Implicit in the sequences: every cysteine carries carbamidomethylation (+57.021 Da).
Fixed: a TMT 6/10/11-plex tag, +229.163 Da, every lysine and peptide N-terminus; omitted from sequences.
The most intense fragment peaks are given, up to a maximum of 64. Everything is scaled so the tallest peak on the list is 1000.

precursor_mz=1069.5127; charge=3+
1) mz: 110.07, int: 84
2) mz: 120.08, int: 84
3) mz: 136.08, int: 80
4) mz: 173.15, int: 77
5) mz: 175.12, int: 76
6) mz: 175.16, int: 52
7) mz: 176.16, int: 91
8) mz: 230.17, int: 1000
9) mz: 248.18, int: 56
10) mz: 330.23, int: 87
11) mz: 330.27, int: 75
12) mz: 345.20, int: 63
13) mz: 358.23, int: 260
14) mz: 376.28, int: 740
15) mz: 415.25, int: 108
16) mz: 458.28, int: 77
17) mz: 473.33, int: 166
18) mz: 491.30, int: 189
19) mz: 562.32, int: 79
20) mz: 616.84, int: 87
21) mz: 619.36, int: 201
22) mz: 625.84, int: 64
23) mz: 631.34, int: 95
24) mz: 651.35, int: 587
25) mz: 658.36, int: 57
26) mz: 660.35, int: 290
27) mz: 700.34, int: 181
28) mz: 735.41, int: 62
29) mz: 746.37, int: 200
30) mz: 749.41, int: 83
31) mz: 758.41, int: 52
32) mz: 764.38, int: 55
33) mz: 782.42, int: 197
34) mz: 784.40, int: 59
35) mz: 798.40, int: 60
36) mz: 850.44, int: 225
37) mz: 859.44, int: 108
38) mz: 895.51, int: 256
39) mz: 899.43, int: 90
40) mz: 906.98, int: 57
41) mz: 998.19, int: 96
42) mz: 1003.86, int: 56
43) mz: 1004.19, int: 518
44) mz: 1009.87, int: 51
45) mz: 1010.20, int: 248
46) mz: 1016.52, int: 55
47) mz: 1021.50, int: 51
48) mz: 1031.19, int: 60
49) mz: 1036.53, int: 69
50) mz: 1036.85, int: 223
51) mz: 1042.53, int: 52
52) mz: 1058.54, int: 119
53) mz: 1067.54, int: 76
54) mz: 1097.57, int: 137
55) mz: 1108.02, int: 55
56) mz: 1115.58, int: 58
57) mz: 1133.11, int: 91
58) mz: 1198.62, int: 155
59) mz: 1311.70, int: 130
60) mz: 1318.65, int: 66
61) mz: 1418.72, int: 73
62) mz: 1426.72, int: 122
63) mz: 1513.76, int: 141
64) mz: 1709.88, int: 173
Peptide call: QGFS[+79.9663]DKES[+79.9663]PVSDLTSDLYQDK [probable]
Mass error: +2.6 ppm
Explained intensity: 55%
Cleavages seen: 14 of 20
From protein: Microtubule-associated protein 1B (Map1b, P15205)
Location: 1429-1449
Protein's organism: Rattus norvegicus
Observed mass: 3205.516 Da
Stretches of unproven order: S4-S8, P9-V10, S15-D16
Ion assignments: 376.28 y1, 491.30 y2, 619.36 y3, 782.42 y4, 895.51 y5, 1097.57 y7, 1198.62 y8, 1311.70 y9, 1426.72 y10, 1513.76 y11, 1709.88 y13, 358.23 b1, 415.25 b2, 562.32 b3, 1133.11 y16-H3PO4^2, 631.34 b4-H3PO4, 746.37 b5-H3PO4, 616.84 b7-H3PO4^2, 700.34 b8-H3PO4^2, 798.40 b10-H3PO4^2, 899.43 b12-H3PO4^2, 330.23 a1, 1036.85 precursor-H3PO4^3, 120.08 Imm-F, 136.08 Imm-Y, 230.17 tag ion

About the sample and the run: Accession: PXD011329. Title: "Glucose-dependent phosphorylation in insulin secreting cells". Taxonomy: Rattus norvegicus. Sample conditions: strain: INS-1E; material: cell lysate; medium: Krebs-Ringer bicarbonate HEPES buffer; extract: TiO2 phosphopeptide-enriched; multiplexed conditions: high glucose 16.7 mM and low glucose 2.5 mM at 5, 30 and 60 min. Enzyme: trypsin. The measurements were made on LTQ Orbitrap Elite.